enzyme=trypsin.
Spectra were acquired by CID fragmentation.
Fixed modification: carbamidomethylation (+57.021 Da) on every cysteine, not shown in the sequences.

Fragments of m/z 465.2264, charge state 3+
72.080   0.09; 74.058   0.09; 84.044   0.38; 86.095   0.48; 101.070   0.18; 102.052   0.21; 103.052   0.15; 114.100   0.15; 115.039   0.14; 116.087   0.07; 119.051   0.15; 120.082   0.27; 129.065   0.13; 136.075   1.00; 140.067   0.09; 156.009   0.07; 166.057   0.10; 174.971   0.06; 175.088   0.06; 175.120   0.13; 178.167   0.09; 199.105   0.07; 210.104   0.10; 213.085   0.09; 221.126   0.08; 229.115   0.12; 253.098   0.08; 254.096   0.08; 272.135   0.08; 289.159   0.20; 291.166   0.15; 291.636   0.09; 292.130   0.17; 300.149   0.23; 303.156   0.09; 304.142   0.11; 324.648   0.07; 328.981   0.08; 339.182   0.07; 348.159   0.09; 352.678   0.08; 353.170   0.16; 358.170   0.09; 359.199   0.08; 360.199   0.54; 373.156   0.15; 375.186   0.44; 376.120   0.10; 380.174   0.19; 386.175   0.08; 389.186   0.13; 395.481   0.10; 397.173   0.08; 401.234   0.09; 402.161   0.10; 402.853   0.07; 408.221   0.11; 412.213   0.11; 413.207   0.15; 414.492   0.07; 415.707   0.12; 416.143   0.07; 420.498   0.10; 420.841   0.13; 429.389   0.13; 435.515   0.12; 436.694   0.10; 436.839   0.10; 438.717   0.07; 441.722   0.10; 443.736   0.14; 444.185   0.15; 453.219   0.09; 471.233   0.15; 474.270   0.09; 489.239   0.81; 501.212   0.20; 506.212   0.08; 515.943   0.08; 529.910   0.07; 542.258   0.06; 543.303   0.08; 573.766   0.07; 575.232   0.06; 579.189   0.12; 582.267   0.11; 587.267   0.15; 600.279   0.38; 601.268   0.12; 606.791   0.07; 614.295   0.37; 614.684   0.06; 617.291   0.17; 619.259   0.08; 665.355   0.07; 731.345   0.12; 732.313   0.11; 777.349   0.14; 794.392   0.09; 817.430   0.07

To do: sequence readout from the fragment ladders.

A precursor at m/z 465.2264 with charge 3+ means a neutral mass of 1392.657 Da.

With water plus a proton (19.018) as the starting point, the y ladder from the C-terminus reads:
y1 175.120: +156.102 = R
y2 289.159: +114.039 = N
y3 360.199: +71.040 = A
y4 489.239: +129.040 = E
y5 617.291: +128.052 = Q
Final y -> MH+: 776.37 = an open gap

b ions: N-terminus first, starting mass one proton (1.007):
b? 386.175: +385.168 = an open gap
b? 501.212: +115.037 = D
b? 614.295: +113.083 = L/I
b? 777.349: +163.054 = Y

From these steps alone: [gap 385.168]DLYQEANR. L stands for leucine or isoleucine, which have the same mass.

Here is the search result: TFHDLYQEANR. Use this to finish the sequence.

385.168 Da is TFH, whose residues add up to 385.175.
Whole peptide: calculated 1392.642 Da, measured 1392.657.

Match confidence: 0.99
Peak identities:
mz,ion
84.044,immonium E-H2O
86.095,immonium L/I
101.070,immonium Q
120.082,immonium F
136.075,immonium Y
175.120,y1
221.126,a2
272.135,y2-NH3
289.159,y2
292.130,int. YQ
300.149,y5-H2O^2+
360.199,y3
380.174,b6-H2O^2+
386.175,b3
389.186,b6^2+
438.717,y7-NH3^2+
453.219,b7^2+
471.233,y4-H2O
489.239,y4
501.212,b4
600.279,y5-NH3
601.268,b10-H2O^2+
614.295,b5
617.291,y5
777.349,b6